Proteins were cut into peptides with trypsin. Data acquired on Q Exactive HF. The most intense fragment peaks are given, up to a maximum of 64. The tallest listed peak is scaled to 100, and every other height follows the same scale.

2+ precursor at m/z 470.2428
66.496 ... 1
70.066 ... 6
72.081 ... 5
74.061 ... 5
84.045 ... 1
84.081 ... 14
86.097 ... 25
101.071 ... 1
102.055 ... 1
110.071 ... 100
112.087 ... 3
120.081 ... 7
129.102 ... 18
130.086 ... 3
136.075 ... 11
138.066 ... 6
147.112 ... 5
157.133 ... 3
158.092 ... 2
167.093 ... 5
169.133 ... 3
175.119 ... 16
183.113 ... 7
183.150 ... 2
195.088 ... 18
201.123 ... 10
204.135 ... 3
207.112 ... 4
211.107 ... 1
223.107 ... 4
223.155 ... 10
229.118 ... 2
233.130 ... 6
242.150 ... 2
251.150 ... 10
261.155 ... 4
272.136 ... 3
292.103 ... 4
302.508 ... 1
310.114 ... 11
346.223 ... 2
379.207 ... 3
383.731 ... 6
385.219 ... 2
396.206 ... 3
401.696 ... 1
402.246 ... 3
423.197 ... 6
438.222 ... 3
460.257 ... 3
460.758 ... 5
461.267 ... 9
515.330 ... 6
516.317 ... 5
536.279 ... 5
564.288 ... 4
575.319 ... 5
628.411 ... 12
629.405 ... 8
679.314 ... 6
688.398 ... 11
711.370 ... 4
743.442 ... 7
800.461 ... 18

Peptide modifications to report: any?
No modification to report.

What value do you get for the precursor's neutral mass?
It is 938.471 Da, since (m/z − 1.00728) × 2 gives that value.

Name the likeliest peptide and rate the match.
EVSYSLNK - 0.95

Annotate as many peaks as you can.
ion	m/z
imm L/I	86.097
y1-H2O	129.102
imm K-NH3	84.081
imm Y	136.075
a2	201.123
y4	461.267
imm V	72.081
y1	147.112
y2	261.155
y6	711.370
y1-NH3	130.086
b2	229.118
imm E-H2O	84.045
a1	102.055
b2-H2O	211.107
Likely interfering peptide: HGDLLLNR, 2+, precursor 469.26. Ions: y1 175.119, b2 195.088, b3 310.114, y3 402.246, b4 423.197, y4 515.330, b5 536.279, y5 628.411, y6 743.442, y7 800.461